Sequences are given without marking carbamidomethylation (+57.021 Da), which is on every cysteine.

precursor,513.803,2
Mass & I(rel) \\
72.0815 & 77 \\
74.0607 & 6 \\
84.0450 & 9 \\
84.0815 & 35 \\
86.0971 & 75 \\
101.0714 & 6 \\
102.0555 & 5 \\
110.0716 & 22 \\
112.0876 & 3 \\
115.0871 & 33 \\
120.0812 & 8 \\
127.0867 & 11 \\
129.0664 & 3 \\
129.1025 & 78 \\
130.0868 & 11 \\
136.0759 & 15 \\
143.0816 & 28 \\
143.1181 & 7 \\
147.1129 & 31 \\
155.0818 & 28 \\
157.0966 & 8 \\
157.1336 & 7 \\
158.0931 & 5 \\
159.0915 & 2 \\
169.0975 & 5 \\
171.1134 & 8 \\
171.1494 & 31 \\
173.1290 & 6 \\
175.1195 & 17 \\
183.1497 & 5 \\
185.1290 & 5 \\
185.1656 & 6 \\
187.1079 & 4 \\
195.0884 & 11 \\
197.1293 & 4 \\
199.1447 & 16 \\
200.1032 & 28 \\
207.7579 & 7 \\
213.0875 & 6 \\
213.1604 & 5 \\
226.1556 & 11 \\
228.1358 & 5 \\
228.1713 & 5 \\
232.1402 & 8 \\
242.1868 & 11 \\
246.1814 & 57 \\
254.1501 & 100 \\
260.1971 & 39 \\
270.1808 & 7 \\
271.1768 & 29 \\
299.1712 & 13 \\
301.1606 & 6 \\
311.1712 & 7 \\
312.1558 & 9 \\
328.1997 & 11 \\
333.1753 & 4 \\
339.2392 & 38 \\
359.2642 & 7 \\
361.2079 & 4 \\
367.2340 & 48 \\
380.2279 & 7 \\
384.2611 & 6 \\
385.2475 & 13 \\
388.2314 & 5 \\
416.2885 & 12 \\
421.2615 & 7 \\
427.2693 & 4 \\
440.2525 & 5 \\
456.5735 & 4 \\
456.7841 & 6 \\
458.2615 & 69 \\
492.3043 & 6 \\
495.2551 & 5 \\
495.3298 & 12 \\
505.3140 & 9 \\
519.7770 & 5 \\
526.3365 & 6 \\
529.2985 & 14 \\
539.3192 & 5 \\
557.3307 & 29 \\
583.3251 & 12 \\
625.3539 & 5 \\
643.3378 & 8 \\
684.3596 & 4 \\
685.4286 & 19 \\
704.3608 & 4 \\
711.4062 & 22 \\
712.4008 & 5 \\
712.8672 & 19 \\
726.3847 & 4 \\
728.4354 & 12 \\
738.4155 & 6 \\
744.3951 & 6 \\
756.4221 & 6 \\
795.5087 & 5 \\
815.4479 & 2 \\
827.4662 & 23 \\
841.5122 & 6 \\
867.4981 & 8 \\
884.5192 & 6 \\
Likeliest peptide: AAGVK(carb)VPDVK (prob. 90%)
PTMs: carbamylation on K5
Intensity explained: 41%
Cleavages seen: 8 of 9
Fragment annotation:
129.1025: y1-H2O
72.0815: imm. V
458.2615: y4
246.1814: y2
84.0815: imm. K-NH3
115.0871: a2
147.1129: y1
271.1768: a4
557.3307: y5
143.0816: b2
200.1032: b3
711.4062: y6-NH3
299.1712: b4
728.4354: y6
130.0868: y1-NH3
328.1997: int GVK(carb)
312.1558: int VPD
867.4981: y8-NH3
884.5192: y8
228.1713: y2-H2O
539.3192: y5-H2O
228.1358: int AGV
440.2525: y4-H2O
361.2079: y3
427.2693: int GVK(carb)V

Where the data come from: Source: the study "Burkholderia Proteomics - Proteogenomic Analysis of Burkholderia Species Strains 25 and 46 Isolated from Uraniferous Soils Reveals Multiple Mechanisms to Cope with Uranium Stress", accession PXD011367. This sample is of Burkholderia sp. H5.7(2011) origin. Experimental condition: strain: SRS-46; genome: SAMN08567954; material: cells; treatment: uranyl nitrate; dose: 1000 µM uranium; time: 1 day; medium: 4 M medium with 0.04% yeast extract. Digestion protease: trypsin. Instrument: Q Exactive.